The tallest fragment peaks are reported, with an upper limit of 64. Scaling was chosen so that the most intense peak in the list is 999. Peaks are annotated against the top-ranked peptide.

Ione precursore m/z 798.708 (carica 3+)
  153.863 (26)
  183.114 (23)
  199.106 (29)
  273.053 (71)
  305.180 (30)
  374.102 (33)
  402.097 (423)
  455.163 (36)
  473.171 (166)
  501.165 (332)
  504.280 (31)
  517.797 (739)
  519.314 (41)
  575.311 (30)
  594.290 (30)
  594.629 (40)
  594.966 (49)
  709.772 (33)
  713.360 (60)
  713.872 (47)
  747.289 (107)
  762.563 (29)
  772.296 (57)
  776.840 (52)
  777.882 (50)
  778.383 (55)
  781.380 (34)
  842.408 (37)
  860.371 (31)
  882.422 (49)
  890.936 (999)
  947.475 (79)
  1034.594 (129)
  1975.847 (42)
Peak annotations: y9 (1034.594), y9²⁺ (517.797), y10²⁺ +D (575.311), y12²⁺ +EF (713.360), y13²⁺ +E (777.882), y14²⁺ +E (842.408), y15²⁺ +P (890.936), y16²⁺ +I (947.475), b2 +C(+39.99)E (273.053), b3 +E (402.097), b4 +V (501.165), y15-NH3²⁺ (882.422), a3 (374.102), a4 (473.171), int. PEEEFD (747.289), y13²⁺ isotope (778.383)
Top candidate: C(+39.99)EEVIPEEEFDPQNARPVPR (confidence 0.40)
Precursor neutral mass: 2393.102 Da

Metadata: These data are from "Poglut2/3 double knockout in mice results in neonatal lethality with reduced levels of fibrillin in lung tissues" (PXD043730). The analysed material came from Mus musculus. The sample was digested using trypsin. The spectra come from Q Exactive, and fragmentation was by HCD.